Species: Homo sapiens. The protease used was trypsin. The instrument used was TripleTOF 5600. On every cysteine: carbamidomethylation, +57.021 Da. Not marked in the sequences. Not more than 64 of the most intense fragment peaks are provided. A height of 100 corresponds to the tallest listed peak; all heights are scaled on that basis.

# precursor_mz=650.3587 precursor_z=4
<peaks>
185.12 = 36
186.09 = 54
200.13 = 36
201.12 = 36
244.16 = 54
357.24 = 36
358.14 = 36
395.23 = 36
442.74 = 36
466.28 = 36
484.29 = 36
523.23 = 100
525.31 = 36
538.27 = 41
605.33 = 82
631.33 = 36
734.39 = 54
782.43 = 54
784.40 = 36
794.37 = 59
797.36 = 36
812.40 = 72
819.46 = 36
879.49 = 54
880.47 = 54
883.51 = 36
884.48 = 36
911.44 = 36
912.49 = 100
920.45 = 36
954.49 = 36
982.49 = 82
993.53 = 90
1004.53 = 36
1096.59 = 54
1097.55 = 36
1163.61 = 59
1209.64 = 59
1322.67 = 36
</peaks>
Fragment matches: 244.16: y2 +PK, 357.24: y3 +I, 1163.61: y10, 812.40: b6, 982.49: b8 +VA, 1209.64: b10 +NI, 538.27: y9-NH3 2+, 631.33: b5-H2O, 794.37: b6-H2O, 784.40: a6
First choice: DRIYTYVANILIAVNPYFDIPK
Certainty: good, 90%
Elemental formula: C124H188N28O33
Monoisotopic mass: 2597.3894 Da
Intensity explained: 28%
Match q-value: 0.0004
Protein match: Unconventional myosin-VI (MYO6, Q9UM54)
Position in protein: 84-105
Observed mass: 2597.406 Da